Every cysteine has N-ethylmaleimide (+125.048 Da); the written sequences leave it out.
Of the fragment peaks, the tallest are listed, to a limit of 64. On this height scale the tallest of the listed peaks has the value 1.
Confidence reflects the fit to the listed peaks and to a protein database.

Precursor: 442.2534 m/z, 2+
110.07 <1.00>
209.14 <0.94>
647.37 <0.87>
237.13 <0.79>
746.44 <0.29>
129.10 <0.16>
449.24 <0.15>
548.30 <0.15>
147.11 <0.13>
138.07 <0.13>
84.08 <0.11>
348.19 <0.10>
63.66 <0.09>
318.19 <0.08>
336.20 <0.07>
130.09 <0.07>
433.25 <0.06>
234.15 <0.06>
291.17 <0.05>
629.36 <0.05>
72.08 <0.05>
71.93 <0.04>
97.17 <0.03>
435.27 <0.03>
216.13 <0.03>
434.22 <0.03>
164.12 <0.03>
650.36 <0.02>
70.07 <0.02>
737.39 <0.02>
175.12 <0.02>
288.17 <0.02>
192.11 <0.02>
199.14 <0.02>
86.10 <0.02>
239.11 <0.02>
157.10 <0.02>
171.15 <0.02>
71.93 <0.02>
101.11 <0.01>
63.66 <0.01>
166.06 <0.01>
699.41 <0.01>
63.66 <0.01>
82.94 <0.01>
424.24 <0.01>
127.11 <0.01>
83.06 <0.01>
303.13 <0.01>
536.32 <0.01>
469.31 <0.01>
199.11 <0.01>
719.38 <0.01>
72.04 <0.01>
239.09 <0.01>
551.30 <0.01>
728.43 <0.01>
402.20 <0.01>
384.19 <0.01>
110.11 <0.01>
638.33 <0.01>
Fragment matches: 147.11 = y1, 234.15 = y2, 291.17 = y3, 348.19 = y4, 449.24 = y5, 548.30 = y6, 647.37 = y7, 746.44 = y8, 237.13 = b2, 336.20 = b3, 435.27 = b4, 536.32 = b5, 650.36 = b7, 737.39 = b8, 129.10 = y1-H2O, 130.09 = y1-NH3, 216.13 = y2-H2O, 629.36 = y7-H2O, 728.43 = y8-H2O, 318.19 = b3-H2O, 288.17 = b6-H2O(2+), 719.38 = b8-H2O, 209.14 = a2, 433.25 = precursor-H2O(2+), 171.15 = VV-CO internal, 199.14 = VV internal, 303.13 = TGGS internal, 72.08 = imm. V, 84.08 = imm. K-NH3, 101.11 = imm. K, 110.07 = imm. H
Shortlist: {"HVVVTGGSK": "near certain"}
Elemental formula: C38H66N12O12
Calculated monoisotopic mass: 882.4923 Da
Explained intensity: 89%
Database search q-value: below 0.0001
Species: Drosophila melanogaster
Residues whose order the peaks leave open: none

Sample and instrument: Biological source: Drosophila melanogaster. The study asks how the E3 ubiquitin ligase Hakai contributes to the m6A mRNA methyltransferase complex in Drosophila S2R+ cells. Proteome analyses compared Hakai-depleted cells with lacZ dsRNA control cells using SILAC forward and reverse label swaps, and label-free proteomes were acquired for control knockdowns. Sample conditions: strain: S2R+; material: cells; genotype: control knockdown (lacZ dsRNA). Digestion of the proteins employed trypsin. Instrument: Q Exactive Plus, HCD.